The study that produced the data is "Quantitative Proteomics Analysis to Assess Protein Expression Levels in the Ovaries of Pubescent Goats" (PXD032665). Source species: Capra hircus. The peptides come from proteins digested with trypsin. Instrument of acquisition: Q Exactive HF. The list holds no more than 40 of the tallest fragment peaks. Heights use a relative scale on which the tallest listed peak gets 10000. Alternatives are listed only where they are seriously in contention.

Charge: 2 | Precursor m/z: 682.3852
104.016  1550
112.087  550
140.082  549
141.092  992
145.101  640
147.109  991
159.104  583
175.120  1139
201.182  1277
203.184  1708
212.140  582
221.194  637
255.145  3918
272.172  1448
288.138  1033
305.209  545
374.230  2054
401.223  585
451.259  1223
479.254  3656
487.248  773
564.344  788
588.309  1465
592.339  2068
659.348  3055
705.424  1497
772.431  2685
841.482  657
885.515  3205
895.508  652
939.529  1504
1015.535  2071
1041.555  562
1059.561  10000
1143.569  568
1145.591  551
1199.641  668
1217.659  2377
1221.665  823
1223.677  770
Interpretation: (+304.21)-C(+71.04)LIATGGTPR
P(correct): 0.90
Elemental formula: C51[13C]7H102N17[15N]O17S
Calculated mass: 1362.7596 Da
Explained intensity: 43%
Bond coverage: 6 of 9
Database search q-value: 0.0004
From protein: Apoptosis-inducing factor 1, mitochondrial (AIFM1, A0A452DJR5)
Protein positions: 256-265
Order taken from the database: T5-T8
Identified fragments: imm R-17 at 112.09, y(1) at 175.12, y(2)-17 at 255.15, y(2) at 272.17, a(1) at 451.26, b(1) at 479.25, a(2) at 564.34, y(6) at 588.31, b(2) at 592.34, y(7) at 659.35, b(3) at 705.42, y(8) at 772.43, y(9) at 885.52